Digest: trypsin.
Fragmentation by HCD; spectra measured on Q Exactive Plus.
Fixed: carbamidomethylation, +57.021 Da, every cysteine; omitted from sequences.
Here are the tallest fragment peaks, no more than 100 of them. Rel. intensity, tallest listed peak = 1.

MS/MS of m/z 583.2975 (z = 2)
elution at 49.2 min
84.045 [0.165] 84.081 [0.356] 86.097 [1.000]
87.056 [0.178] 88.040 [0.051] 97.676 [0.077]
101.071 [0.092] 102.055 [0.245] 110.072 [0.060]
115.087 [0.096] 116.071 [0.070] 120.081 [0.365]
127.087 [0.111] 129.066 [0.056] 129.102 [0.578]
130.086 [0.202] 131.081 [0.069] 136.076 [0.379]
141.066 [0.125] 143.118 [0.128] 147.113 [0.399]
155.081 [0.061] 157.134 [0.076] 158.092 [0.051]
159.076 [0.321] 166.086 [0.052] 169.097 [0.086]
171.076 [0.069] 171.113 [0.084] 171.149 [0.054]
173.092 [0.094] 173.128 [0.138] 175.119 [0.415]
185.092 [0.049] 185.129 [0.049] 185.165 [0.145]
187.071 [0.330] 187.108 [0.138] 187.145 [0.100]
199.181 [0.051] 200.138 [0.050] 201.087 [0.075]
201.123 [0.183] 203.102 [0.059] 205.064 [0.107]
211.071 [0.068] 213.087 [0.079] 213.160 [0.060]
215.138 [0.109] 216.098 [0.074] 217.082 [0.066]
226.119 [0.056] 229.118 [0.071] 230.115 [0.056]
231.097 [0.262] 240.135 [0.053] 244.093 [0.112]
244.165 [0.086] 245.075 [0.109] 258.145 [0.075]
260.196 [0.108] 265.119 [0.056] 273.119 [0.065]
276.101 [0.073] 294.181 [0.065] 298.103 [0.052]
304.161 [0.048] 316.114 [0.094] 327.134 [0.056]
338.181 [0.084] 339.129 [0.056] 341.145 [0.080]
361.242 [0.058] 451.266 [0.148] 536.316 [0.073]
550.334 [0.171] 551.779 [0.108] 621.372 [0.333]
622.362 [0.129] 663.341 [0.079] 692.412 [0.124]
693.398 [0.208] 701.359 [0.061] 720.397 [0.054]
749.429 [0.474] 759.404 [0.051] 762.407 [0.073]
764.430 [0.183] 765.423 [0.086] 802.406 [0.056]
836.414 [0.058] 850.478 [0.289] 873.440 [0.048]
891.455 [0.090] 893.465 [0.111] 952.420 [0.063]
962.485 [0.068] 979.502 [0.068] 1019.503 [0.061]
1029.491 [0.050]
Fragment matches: 147.113 = y1 +K, 260.196 = y2 +I, 361.242 = y3 +T, 622.362 = y5 +NF, 693.398 = y6 +A, 764.430 = y7 +A, 893.465 = y8 +E, 159.076 = b2 +TG, 273.119 = b3 +N, 129.102 = y1-18, 130.086 = y1-17, 141.066 = b2-18, 131.081 = a2, 84.045 = Imm-E-18, 84.081 = Imm-K-17, 86.097 = Imm-L/I, 87.056 = Imm-N, 102.055 = Imm-E, 120.081 = Imm-F
Top hit: TGNEAANFTIK (very strong)
Modifications: none; Chemical formula: C50H80N14O18; Calculated monoisotopic mass: 1164.5775 Da; Cleavages seen: 8 of 10; Measured neutral mass: 1164.580 Da; Cleavage: one end was not made by the enzyme; Order not shown by the fragments: T1-G2, N7-F8